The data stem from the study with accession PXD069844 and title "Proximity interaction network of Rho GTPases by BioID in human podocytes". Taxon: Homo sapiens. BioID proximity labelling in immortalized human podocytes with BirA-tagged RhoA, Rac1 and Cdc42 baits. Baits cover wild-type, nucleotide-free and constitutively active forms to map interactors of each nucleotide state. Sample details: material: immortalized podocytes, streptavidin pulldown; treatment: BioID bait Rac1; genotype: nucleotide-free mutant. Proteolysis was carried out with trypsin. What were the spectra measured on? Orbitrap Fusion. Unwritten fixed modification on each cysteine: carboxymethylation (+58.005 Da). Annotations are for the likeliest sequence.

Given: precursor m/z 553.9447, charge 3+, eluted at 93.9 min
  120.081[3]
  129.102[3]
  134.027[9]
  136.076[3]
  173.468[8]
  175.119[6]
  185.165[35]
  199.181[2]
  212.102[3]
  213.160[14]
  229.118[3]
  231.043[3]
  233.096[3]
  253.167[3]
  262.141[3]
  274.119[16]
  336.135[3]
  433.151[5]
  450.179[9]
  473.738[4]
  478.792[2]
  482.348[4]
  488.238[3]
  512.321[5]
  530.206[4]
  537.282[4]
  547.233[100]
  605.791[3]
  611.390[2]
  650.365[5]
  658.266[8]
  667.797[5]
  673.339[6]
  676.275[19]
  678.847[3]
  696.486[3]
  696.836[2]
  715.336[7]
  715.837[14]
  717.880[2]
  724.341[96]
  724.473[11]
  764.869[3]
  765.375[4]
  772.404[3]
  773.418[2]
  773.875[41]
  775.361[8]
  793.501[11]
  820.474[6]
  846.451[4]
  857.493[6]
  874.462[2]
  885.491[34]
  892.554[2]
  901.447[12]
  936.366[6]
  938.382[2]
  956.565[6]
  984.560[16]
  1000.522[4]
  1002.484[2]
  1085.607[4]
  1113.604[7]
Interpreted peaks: 175.119 -> y1, 185.165 -> a2, 212.102 -> internal PN, 213.160 -> b2, 229.118 -> internal VE, 274.119 -> y4^2+, 336.135 -> y2, 433.151 -> y3-NH3, 450.179 -> y3, 482.348 -> b4, 512.321 -> internal LRLE, 530.206 -> y4-NH3, 547.233 -> y4, 658.266 -> y5-H2O, 667.797 -> y10^2+, 676.275 -> y5, 715.336 -> y11-H2O^2+, 724.341 -> y11^2+, 724.473 -> b6, 764.869 -> y12-H2O^2+, 765.375 -> y12-H2O^2+ isotope, 773.875 -> y12^2+, 857.493 -> a7, 885.491 -> b7, 936.366 -> y7, 956.565 -> a8, 984.560 -> b8, 1085.607 -> a9, 1113.604 -> b9
Assignment: IVLRLECVEPNCR (99%)
PTMs: only the fixed ones; Chemical formula: C69H118N20O23S2; Matched intensity: 76%; Cleavages seen: 11 of 12; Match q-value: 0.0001